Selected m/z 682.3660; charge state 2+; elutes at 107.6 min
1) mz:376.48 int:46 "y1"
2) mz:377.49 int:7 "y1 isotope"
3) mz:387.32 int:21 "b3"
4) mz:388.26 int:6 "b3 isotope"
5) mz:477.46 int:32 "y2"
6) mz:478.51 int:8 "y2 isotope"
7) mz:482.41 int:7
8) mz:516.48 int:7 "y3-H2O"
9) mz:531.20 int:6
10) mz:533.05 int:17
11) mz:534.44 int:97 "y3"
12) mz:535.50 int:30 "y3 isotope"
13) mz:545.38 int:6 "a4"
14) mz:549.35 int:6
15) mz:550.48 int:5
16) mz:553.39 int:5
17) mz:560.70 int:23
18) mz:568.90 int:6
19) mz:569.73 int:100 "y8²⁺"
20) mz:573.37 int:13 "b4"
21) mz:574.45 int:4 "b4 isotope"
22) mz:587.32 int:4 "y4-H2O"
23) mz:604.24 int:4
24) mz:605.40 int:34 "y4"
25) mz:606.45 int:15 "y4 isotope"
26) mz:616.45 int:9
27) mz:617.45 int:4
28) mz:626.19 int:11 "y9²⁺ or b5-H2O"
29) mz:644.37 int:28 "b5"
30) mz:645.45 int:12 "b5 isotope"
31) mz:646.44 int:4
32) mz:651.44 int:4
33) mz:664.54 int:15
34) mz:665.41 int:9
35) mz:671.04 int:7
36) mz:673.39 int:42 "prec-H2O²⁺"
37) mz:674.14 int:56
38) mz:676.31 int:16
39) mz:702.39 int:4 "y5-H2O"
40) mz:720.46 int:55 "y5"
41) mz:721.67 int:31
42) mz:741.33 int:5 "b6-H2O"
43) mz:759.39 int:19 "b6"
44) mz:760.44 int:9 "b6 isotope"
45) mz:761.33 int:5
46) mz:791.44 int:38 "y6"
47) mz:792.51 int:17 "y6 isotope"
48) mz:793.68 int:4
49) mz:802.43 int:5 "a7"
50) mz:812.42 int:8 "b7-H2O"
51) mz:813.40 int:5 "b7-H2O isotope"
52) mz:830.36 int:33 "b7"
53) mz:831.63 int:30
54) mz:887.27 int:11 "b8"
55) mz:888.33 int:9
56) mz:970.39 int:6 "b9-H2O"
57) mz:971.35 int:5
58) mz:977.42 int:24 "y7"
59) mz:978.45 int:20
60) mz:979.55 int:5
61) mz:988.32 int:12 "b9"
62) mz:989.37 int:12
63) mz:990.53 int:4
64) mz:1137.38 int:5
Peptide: LLC(+57.02)WADAGTK(+229.16) 0.99
Modified residues: carbamidomethylation on C3 and a TMT 6/10/11-plex tag on K10 | Chemical formula: C58[13C]4H99N14[15N]O17S | Calculated monoisotopic mass: 1362.7169 Da | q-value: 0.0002

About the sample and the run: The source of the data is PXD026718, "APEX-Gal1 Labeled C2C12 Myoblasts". Taxon: Mus musculus. The sample: strain: C2C12; material: myoblast cells; treatment: APEX-galectin-1 proximity labeling; extract: streptavidin enrichment of biotinylated proteins. Digestion enzyme: trypsin. The spectra come from Orbitrap Fusion, and fragmentation was by CID. Fragment m/z values are accurate only to about 0.5.